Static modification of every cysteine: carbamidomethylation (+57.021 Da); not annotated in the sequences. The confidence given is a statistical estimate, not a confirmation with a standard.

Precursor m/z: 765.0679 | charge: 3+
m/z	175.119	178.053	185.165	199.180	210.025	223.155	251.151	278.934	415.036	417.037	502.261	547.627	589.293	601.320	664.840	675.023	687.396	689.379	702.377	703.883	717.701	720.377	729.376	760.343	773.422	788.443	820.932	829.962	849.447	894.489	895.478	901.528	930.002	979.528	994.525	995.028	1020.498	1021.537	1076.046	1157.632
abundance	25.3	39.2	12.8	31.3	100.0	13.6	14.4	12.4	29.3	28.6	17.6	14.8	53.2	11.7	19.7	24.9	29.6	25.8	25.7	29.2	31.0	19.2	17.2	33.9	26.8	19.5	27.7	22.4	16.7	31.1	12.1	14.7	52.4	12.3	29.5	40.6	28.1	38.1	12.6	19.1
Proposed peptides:
  AAYEAELGDARKTLDSVAKER - 0.90
Chemical formula: C97H161N29O35
Mass error: +4.7 ppm
Intensity explained: 28%
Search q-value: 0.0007
Observed mass: 2292.182 Da
Fragment assignments:
  175.119 y1
  687.396 y12++
  773.422 y14++
  829.962 y15++
  894.489 y16++
  930.002 y17++
  994.525 y18++
  1076.046 y19++
  717.701 y19+++
  995.028 y18++ iso1

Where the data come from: The study's record names Homo sapiens and Mus musculus. Proteins were digested with trypsin. MS instrument: Q Exactive.